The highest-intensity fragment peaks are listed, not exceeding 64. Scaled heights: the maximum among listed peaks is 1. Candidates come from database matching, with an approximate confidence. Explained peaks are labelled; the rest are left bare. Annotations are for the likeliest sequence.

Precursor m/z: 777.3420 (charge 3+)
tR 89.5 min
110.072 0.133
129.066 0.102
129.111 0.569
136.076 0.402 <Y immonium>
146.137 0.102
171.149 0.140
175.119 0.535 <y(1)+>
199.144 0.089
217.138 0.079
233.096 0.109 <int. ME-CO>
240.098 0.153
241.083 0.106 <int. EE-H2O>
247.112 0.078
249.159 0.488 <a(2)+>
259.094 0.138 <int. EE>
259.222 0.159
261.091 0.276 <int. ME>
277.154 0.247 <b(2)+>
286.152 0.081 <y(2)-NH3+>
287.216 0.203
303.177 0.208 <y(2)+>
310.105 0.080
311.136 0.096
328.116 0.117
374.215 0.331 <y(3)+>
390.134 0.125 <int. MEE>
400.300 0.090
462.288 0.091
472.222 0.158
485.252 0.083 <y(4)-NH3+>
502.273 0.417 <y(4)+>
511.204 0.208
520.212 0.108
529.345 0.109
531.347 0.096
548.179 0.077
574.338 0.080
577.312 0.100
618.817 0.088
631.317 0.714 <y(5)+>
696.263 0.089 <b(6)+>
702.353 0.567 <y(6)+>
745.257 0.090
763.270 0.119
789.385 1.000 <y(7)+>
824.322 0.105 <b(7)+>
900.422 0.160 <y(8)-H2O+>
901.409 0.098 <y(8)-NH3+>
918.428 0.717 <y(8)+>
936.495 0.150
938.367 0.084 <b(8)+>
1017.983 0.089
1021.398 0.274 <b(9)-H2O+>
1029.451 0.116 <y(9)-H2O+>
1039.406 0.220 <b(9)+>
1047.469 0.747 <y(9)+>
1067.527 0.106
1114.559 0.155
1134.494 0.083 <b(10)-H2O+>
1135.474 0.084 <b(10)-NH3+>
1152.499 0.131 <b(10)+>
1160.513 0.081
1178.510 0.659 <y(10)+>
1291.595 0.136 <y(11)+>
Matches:
* LYSC[+57.0215]GDQNTLMEESAEQAQR (confidence 0.99)
Monoisotopic mass: 2328.9951 Da
Error: +3.9 ppm
Backbone bonds with an ion: 15 of 19
Source protein: Dynamin-1 (DNM1, Q05193)
Residues: 705-724
Species: Homo sapiens
Neutral mass: 2329.004 Da

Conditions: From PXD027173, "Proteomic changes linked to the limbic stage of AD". organism=Homo sapiens. Sample details: material: brain tissue, entorhinal cortex; clinical group: Alzheimer's disease (Braak stage III-IV); extract: NAS-d3 chemical acetylation, unenriched peptides (global proteome and acetylome). Digestion enzyme: trypsin. Which instrument and fragmentation? Q Exactive HF and HCD.